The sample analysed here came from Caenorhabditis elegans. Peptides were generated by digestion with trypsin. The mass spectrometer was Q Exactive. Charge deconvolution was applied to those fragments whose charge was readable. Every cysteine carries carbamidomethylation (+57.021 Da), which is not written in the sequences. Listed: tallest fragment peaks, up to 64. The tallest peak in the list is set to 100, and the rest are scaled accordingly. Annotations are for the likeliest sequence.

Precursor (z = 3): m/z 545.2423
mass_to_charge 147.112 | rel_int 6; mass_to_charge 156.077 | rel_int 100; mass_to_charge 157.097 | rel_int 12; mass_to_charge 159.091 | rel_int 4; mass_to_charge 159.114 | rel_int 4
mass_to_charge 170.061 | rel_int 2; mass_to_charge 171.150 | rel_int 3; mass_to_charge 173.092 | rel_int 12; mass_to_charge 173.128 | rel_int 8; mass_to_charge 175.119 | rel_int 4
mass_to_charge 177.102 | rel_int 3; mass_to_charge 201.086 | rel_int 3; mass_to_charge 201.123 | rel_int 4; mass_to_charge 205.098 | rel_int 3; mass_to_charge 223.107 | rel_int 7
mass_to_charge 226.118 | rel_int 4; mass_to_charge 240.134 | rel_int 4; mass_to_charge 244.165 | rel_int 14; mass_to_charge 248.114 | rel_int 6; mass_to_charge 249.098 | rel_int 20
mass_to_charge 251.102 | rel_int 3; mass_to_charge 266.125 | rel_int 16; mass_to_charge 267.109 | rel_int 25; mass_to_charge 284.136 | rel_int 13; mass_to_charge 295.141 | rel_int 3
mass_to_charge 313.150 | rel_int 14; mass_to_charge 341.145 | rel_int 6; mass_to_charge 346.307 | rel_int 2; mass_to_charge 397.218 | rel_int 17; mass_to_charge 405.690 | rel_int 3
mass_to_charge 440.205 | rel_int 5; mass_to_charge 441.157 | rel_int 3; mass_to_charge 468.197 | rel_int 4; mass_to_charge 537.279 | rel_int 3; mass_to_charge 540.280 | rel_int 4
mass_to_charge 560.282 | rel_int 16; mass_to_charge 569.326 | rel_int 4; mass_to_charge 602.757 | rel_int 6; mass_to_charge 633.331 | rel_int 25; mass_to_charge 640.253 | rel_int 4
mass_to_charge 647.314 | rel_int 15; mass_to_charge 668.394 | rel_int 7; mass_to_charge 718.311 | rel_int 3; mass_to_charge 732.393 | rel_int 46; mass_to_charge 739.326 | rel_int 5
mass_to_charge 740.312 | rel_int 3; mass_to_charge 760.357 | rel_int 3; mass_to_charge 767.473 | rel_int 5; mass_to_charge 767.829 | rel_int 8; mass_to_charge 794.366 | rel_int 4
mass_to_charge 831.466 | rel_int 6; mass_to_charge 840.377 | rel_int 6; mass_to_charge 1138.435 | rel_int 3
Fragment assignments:
156.077	y1
284.136	y2
397.218	y3
560.282	y4
647.314	y5
602.757	y10 2+
767.829	y13 2+
157.097	b2
739.326	b7
840.377	b8
266.125	y2-H2O
267.109	y2-NH3
223.107	SY-CO internal
251.102	SY internal
First choice: VGCLHGN(+0.98)TM(+15.99)SYIQH (good, 95%)
Theoretical neutral mass: 1632.7025 Da
Mass error: +1.6 ppm
Share of listed intensity explained: 49%
Cleavages seen: 10 of 13
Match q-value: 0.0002
Source protein: Candidate secreted effector protein (y62h9a.3, Q9XWT5)
Protein positions: 201-214
Species: Caenorhabditis elegans